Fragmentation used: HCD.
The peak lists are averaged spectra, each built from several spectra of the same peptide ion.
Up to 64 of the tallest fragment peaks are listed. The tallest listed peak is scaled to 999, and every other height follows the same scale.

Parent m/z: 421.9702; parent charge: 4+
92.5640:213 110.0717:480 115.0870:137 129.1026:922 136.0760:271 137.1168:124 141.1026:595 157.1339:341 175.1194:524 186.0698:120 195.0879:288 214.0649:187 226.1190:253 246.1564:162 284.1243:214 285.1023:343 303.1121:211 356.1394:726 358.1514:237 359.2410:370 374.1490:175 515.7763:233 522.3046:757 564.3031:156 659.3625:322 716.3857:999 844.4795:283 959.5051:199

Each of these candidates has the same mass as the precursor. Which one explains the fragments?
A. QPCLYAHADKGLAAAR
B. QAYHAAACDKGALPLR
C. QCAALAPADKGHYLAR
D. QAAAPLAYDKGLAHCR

Chosen: C (QCAALAPADKGHYLAR). Matched fragment ions of the b and y series: 3 for A, 2 for B, 12 for C and 1 for D.

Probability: 99%
Matched peaks: 716.3857 (y6), 522.3046 (y4), 356.1394 (b4-H2O), 175.1194 (y1), 110.0717 (H immonium), 359.2410 (y3), 285.1023 (b3-H2O), 659.3625 (y5), 195.0879 (int GH), 844.4795 (y7), 136.0760 (Y immonium), 358.1514 (int GHY), 515.7763 (y9 2+), 284.1243 (int PAD), 303.1121 (b3), 959.5051 (y8), 214.0649 (b2-H2O), 374.1490 (b4), 246.1564 (y2), 564.3031 (y10 2+)